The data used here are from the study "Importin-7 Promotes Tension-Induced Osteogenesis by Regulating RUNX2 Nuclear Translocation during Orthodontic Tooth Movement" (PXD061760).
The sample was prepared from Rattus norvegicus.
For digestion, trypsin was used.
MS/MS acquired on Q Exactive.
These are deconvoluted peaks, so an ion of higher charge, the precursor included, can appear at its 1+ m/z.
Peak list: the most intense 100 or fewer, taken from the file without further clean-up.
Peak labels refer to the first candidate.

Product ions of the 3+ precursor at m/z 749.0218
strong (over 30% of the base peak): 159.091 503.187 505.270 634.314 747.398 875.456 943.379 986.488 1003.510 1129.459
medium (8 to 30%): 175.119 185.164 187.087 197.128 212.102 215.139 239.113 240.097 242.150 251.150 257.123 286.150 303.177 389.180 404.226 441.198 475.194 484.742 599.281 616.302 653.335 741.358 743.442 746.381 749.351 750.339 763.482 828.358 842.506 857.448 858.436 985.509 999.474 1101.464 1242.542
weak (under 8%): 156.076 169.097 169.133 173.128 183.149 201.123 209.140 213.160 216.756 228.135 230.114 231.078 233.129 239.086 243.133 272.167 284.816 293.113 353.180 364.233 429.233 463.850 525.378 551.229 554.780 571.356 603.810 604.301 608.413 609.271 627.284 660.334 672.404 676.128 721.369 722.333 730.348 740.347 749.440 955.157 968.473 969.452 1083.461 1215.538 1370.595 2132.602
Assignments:
y1 175.119
y2 303.177
y3 404.226
y4 505.270
y5 634.314
y6 747.398
y7 875.456
y8 1003.510
b4 503.187
b7 828.358
b8 943.379
b9 1129.459
b10 1242.542
b11 1370.595
y2-NH3 286.150
y5-H2O 616.302
y7-H2O 857.448
y7-NH3 858.436
y8-H2O 985.509
y8-NH3 986.488
a4 475.194
a9 1101.464
TQ-H2O internal 212.102
IE-CO internal 215.139
TQ internal 230.114
IQ internal 242.150
IE internal 243.133
QQ internal 257.123
PLDD internal 441.198
imm(W) 159.091
Sequences that fit:
#1 DSYHPLDDWIQQIETTQR - firm
PTMs: none
Chemical formula: C98H145N27O34
Error: -0.5 ppm
Explained intensity: 64%
Observed mass: 2244.044 Da
Order not fixed by the main ion series: D1-H4, P5-D7